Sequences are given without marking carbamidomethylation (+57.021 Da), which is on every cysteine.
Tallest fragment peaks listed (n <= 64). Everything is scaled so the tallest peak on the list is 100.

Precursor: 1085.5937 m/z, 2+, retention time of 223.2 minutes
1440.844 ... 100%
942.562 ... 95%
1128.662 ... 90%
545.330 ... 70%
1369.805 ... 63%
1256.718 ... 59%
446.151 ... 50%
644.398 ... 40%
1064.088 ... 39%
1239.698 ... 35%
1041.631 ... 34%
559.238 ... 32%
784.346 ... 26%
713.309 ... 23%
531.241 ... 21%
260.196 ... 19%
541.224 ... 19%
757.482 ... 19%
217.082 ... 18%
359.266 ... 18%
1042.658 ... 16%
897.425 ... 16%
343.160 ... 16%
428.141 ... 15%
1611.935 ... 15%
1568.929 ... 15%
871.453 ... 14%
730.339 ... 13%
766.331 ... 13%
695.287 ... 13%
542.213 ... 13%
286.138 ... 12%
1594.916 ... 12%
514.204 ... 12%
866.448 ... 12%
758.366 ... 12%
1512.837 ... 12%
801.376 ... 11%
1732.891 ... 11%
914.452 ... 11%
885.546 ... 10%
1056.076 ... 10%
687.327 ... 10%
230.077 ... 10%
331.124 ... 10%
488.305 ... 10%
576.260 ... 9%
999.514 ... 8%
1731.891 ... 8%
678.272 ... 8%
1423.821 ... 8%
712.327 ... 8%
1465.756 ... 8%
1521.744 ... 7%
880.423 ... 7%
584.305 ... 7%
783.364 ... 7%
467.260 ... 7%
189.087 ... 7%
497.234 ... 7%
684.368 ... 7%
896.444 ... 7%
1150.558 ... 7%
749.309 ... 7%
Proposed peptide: SENDLK[Carbamyl]ALQSVGQIVGEVLK (firm, 99%)
Elemental formula: C93H160N26O33
Mass error: +4.0 ppm
Backbone bonds with an ion: 17 of 19
Organism: Homo sapiens
Residues the ladder does not order: S1-E2, L19-K20
Explained peaks:
260.196	y2
359.266	y3
488.305	y4
545.330	y5
644.398	y6
757.482	y7
885.546	y8
942.562	y9
1041.631	y10
1128.662	y11
1256.718	y12
1369.805	y13
1440.844	y14
1611.935	y15
217.082	b2
331.124	b3
446.151	b4
559.238	b5
730.339	b6
801.376	b7
914.452	b8
1239.698	y12-NH3
1423.821	y14-NH3
1594.916	y15-NH3
428.141	b4-H2O
541.224	b5-H2O
542.213	b5-NH3
712.327	b6-H2O
713.309	b6-NH3
783.364	b7-H2O
784.346	b7-NH3
896.444	b8-H2O
897.425	b8-NH3
189.087	a2
531.241	a5
230.077	int. ND
286.138	int. VGE
343.160	int. NDL

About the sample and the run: The sample originates from Homo sapiens. The sample: strain: LoVo. For digestion, trypsin was used. The spectra were recorded with HCD fragmentation.